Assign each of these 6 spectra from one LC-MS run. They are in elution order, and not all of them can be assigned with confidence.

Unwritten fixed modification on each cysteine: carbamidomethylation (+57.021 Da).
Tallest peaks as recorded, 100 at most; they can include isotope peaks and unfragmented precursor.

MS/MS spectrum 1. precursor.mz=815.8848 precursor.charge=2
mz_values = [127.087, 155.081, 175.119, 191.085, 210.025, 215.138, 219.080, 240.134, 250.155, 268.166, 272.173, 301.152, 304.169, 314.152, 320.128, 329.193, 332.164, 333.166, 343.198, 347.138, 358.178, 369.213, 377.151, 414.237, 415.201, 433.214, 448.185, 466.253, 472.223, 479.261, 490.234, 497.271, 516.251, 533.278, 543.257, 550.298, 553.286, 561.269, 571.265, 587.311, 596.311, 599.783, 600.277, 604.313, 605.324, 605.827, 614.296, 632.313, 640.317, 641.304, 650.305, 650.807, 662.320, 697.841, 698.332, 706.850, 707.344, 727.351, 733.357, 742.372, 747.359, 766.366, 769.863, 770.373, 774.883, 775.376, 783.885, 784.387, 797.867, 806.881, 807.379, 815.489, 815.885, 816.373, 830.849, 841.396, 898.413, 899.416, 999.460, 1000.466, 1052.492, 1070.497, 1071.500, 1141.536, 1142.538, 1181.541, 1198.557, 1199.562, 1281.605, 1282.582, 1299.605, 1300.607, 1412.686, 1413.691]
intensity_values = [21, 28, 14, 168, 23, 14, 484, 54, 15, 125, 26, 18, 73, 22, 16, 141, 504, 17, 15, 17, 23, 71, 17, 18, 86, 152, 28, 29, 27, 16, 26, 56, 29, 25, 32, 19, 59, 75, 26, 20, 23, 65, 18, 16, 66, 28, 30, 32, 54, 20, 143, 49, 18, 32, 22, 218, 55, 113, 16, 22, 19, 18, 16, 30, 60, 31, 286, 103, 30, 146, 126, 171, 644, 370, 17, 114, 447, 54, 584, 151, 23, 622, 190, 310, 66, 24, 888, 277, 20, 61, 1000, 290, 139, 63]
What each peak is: 175.119 y1 +R; 272.173 y2 +P; 329.193 y3 +G; 466.253 y4 +H; 553.286 y5 +S; 640.317 y6 +S; 727.351 y7 +S; 841.396 y8 +N; 898.413 y9 +G; 999.460 y10 +T; 1070.497 y11 +A; 1141.536 y12 +A; 1198.557 y13 +G; 599.783 y13++; 1299.605 y14 +T; 650.305 y14++; 1412.686 y15 +L; 706.850 y15++; 742.372 y16++ +A; 219.080 b2 +M(ox)A; 332.164 b3 +L; 433.214 b4 +T; 490.234 b5 +G; 561.269 b6 +A; 632.313 b7 +A; 733.357 b8 +T; 1052.492 y11-H2O; 1181.541 y13-NH3; 1281.605 y14-H2O; 1282.582 y14-NH3; 641.304 y14-H2O++; 697.841 y15-H2O++; 698.332 y15-NH3++; 155.081 b2-CH4SO; 268.166 b3-CH4SO; 314.152 b3-H2O; 369.213 b4-CH4SO; 415.201 b4-H2O; 472.223 b5-H2O; 497.271 b6-CH4SO; 543.257 b6-H2O; 614.296 b7-H2O; 191.085 a2; 304.169 a3; 533.278 a6; 604.313 a7; 783.885 precursor-CH4SO++; 806.881 precursor-H2O++; 815.885 precursor++; 215.138 int(LT); 301.152 int(TGAA); 343.198 int(ALTG); 333.166 b3 13C; 650.807 y14++ 13C; 784.387 precursor-CH4SO++ 13C; 807.379 precursor-H2O++ 13C; 899.416 y9 13C; 1000.466 y10 13C; 1071.500 y11 13C; 1142.538 y12 13C; 1199.562 y13 13C; 1300.607 y14 13C; 1413.691 y15 13C
Leading candidate: M(ox)ALTGAATGNSSSHGPR
P(correct): 0.99
Backbone bonds with an ion: 16 of 16 | Protein's organism: Drosophila melanogaster

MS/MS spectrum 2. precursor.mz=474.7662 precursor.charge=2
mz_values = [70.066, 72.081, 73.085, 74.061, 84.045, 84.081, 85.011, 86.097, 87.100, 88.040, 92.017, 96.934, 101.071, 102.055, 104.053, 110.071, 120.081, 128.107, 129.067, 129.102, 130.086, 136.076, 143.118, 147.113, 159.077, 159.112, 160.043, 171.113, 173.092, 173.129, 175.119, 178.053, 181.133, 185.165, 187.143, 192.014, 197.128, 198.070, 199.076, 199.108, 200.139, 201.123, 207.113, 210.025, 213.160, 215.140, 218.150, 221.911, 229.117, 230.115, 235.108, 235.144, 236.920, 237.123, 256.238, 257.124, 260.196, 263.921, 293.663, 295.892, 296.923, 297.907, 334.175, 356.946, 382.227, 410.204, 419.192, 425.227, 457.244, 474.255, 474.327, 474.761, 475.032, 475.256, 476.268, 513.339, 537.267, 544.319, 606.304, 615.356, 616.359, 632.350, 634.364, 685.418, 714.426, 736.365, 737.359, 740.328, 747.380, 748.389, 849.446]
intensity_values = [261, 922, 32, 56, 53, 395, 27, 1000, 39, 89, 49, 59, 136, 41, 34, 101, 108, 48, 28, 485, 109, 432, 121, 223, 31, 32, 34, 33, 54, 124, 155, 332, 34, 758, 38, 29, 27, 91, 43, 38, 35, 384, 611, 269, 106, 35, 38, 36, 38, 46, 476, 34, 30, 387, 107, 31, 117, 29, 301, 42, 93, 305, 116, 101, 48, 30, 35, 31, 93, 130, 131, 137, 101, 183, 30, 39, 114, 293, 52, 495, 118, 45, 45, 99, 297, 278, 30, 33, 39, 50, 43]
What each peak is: 175.119 y1 +R; 544.319 y5; 615.356 y6 +A; 714.426 y7 +V; 235.108 b2 +AY; 334.175 b3 +V; 207.113 a2; 257.124 int(AGQ); 72.081 immonium V; 84.045 immonium Q-NH3; 86.097 immonium L/I; 101.071 immonium Q; 136.076 immonium Y; 73.085 immonium V 13C; 87.100 immonium L/I 13C; 616.359 y6 13C
Leading candidate: AYVAGQIAR
P(correct): 0.35

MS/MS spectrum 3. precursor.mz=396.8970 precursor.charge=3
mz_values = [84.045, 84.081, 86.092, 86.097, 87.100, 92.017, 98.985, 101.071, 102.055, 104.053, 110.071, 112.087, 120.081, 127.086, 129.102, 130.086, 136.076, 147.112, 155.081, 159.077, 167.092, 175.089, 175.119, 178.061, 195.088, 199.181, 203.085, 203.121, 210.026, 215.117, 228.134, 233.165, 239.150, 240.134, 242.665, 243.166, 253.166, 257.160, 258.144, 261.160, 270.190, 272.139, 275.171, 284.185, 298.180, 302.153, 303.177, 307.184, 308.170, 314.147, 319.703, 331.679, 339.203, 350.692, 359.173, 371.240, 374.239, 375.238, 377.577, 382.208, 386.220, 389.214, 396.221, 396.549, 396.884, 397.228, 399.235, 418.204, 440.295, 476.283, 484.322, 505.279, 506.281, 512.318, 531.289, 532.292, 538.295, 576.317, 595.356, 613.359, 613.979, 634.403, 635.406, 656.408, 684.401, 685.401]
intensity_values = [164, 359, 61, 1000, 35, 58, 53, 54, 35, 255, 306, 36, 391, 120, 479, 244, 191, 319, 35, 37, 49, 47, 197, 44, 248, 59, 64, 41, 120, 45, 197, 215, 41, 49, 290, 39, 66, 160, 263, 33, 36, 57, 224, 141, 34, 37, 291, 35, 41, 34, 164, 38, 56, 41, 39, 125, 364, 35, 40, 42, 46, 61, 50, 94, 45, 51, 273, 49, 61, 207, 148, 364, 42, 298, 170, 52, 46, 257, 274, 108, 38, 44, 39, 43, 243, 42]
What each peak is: 147.112 y1 +K; 275.171 y2 +Q; 374.239 y3 +V; 505.279 y4 +M; 576.317 y5 +A; 538.295 y9++; 270.190 b2 +IR; 399.235 b3 +E; 512.318 b4 +L; 613.359 b5 +T; 307.184 b5++; 684.401 b6 +A; 129.102 y1-H2O; 130.086 y1-NH3; 257.160 y2-H2O; 258.144 y2-NH3; 253.166 b2-NH3; 127.086 b2-NH3++; 382.208 b3-NH3; 595.356 b5-H2O; 298.180 b5-H2O++; 371.240 a3; 484.322 a4; 656.408 a6; 175.089 int(AM-CO); 203.085 int(AM); 228.134 int(VQ); 302.153 int(AMV); 359.173 int(MVQ); 84.045 immonium E-H2O; 84.081 immonium K-NH3; 86.097 immonium L/I; 101.071 immonium Q; 102.055 immonium E; 104.053 immonium M; 112.087 immonium R-NH3; 87.100 immonium L/I 13C; 506.281 y4 13C; 685.401 b6 13C
Leading candidate: IRELTAMVQK
P(correct): 0.99
Backbone bonds with an ion: 9 of 9

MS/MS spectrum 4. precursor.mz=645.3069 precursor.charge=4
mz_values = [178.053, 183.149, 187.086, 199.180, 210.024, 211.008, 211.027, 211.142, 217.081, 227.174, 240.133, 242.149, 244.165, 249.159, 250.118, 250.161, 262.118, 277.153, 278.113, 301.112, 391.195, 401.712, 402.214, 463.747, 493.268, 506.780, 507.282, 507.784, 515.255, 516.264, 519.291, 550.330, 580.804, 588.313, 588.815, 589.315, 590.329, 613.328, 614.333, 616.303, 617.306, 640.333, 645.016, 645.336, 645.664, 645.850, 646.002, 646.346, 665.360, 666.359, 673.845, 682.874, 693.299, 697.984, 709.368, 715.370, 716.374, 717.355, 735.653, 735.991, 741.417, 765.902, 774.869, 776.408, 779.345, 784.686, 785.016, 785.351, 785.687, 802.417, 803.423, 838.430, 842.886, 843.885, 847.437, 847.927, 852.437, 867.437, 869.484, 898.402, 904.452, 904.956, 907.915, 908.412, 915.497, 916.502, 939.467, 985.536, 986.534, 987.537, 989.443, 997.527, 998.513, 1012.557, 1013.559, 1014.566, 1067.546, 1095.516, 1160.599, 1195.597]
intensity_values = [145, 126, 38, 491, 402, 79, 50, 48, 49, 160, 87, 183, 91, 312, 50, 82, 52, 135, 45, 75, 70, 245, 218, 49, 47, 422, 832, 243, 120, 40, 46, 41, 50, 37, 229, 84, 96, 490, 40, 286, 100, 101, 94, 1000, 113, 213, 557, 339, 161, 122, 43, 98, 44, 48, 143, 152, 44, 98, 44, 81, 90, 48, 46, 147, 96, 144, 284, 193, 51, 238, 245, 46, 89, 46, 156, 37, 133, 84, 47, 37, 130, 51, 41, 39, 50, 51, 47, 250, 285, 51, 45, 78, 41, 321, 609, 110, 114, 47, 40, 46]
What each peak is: 515.255 y4; 616.303 y5 +T; 715.370 y6 +V; 852.437 y7 +H; 1095.516 y9 +NE; 842.886 y14++; 735.653 y18+++; 784.686 y19+++ +F; 227.174 b2 +LL; 898.402 y15-H2O++; 199.180 a2; 617.306 y5 13C; 716.374 y6 13C; 735.991 y18+++ 13C; 785.016 y19+++ 13C; 785.351 y19+++ 13C2; 785.687 y19+++ 13C3
Leading candidate: LLFNNYEHDTHVNEHVTPNER
P(correct): 0.98
Backbone bonds with an ion: 8 of 20 | Protein's organism: Drosophila melanogaster

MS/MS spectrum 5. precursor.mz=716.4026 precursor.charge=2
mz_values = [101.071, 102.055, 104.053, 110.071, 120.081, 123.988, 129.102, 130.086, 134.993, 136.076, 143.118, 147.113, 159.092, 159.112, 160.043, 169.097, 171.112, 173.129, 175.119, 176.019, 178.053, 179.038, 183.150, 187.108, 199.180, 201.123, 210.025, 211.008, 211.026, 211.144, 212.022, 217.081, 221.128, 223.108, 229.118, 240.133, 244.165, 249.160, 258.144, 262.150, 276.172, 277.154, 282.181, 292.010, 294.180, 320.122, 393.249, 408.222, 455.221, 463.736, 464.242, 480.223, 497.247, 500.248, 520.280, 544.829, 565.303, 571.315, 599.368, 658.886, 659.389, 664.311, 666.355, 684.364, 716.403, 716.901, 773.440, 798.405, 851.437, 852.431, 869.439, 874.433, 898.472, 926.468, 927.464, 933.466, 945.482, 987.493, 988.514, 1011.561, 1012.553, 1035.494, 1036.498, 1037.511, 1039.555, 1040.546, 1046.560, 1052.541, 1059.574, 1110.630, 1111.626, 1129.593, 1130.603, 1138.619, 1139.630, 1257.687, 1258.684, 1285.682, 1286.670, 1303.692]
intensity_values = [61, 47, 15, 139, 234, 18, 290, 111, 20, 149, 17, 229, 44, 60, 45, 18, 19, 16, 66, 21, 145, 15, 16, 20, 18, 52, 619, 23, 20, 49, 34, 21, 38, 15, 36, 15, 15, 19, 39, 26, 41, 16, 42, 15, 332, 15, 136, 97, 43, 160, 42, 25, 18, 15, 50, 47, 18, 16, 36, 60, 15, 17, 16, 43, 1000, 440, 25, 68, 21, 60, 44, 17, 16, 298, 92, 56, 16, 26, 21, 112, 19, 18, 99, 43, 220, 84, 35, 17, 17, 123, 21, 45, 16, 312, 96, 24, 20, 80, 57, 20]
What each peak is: 147.113 y1 +K; 294.180 y2 +F; 393.249 y3 +V; 544.829 y9++; 658.886 y11++ +LD; 229.118 b2 +DL; 500.248 b4 +DR; 684.364 b6 +IA; 798.405 b7 +N; 926.468 b8 +Q; 463.736 b8++; 1039.555 b9 +I; 520.280 b9++; 1138.619 b10 +V; 1285.682 b11 +F; 129.102 y1-H2O; 130.086 y1-NH3; 276.172 y2-H2O; 277.154 y2-NH3; 666.355 b6-H2O; 455.221 b8-NH3++; 201.123 a2; 898.472 a8; 1011.561 a9; 1110.630 a10; 1257.687 a11; 716.403 precursor++; 101.071 immonium Q; 120.081 immonium F; 659.389 y11++ 13C; 716.901 precursor++ 13C; 927.464 b8 13C; 1111.626 a10 13C; 1139.630 b10 13C; 1258.684 a11 13C
Leading candidate: DLDRIANQIVFK
P(correct): 0.99
Backbone bonds with an ion: 10 of 11 | Protein's organism: Drosophila melanogaster

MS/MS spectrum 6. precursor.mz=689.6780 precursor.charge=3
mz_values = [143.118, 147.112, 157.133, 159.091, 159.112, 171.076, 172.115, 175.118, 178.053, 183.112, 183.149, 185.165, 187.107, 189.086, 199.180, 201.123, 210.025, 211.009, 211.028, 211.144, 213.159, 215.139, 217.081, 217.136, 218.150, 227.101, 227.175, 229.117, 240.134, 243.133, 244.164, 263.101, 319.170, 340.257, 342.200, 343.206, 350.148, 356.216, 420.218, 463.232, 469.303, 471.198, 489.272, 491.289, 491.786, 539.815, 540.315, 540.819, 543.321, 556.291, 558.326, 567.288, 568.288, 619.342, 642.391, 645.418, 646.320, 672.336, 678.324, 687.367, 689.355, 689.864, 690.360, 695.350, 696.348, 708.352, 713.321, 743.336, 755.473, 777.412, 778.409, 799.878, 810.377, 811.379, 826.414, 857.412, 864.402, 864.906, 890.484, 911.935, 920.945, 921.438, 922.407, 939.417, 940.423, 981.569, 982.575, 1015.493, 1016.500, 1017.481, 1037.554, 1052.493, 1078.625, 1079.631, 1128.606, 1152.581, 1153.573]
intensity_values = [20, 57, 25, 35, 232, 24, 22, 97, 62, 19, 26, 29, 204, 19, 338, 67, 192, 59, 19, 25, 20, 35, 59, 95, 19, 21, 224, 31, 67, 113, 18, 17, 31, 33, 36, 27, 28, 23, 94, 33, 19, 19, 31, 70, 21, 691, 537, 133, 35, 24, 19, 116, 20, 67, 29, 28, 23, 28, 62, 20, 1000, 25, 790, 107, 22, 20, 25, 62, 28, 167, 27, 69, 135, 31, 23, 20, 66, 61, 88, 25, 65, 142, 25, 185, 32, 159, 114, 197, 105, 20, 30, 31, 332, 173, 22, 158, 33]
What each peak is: 175.118 y1 +R; 319.170 y3 +SG; 420.218 y4 +T; 567.288 y5 +F; 695.350 y6 +Q; 810.377 y7 +D; 939.417 y8 +E; 1052.493 y9 +L; 240.134 b2 +(pyro)-QK; 1128.606 b10; 678.324 y6-NH3; 556.291 b10-NH3++; 568.288 y5 13C; 696.348 y6 13C; 811.379 y7 13C; 940.423 y8 13C
Leading candidate: (pyro)-QKYGKVEQALEDQFTSGR
P(correct): 0.95
Backbone bonds with an ion: 9 of 17 | Protein's organism: Drosophila melanogaster

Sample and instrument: Organism: Drosophila melanogaster. Sample conditions: material: whole larvae lysate; extract: anti-Myc immunoprecipitation. The digesting enzyme was trypsin. Acquisition instrument: Q Exactive.